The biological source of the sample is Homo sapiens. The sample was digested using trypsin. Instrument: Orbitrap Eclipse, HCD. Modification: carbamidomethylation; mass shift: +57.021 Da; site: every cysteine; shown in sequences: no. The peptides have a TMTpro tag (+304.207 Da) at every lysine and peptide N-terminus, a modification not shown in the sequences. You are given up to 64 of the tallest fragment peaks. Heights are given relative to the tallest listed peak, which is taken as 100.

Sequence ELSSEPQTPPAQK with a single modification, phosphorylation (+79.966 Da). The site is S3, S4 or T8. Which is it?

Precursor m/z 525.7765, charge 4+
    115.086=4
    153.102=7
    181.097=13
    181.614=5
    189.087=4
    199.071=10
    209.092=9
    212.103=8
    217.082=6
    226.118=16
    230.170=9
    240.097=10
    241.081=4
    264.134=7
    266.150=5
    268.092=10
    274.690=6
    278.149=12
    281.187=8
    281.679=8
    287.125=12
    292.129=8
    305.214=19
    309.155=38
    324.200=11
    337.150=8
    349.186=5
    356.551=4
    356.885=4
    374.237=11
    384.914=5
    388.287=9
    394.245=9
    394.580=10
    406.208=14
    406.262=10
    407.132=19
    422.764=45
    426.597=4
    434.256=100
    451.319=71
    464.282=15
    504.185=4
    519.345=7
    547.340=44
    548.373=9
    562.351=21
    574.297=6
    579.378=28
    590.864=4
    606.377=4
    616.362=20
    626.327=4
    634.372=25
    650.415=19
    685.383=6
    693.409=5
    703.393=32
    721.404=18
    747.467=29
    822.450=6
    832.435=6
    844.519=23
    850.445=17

site: T8 | peptide: ELSSEPQT[Phospho]PPAQK. Take b4 at 721.404 and b5 at 850.445: this evidence fits T8 and not S4. Evidence: b3 at 634.372, b4 at 721.404 and b5 at 850.445. Fits T8. Does not fit S3.

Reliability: 99%
Assigned peaks: {"189.087": "internal SE-CO", "199.071": "internal SE-H2O", "217.082": "internal SE", "226.118": "internal PQ", "266.150": "internal PPA", "281.679": "y2-NH3 2+", "305.214": "intact tag", "374.237": "y4 2+", "406.262": "a1", "407.132": "internal PQT[Phospho]", "422.764": "y5 2+", "434.256": "b1", "451.319": "y1", "464.282": "y6-H3PO4 2+", "504.185": "internal PQT[Phospho]P", "519.345": "a2", "547.340": "b2", "562.351": "y2-NH3", "579.378": "y2", "606.377": "a3", "616.362": "b3-H2O", "634.372": "b3", "650.415": "y3", "693.409": "a4", "703.393": "b4-H2O", "721.404": "b4", "747.467": "y4", "822.450": "a5", "832.435": "b5-H2O", "844.519": "y5", "850.445": "b5"}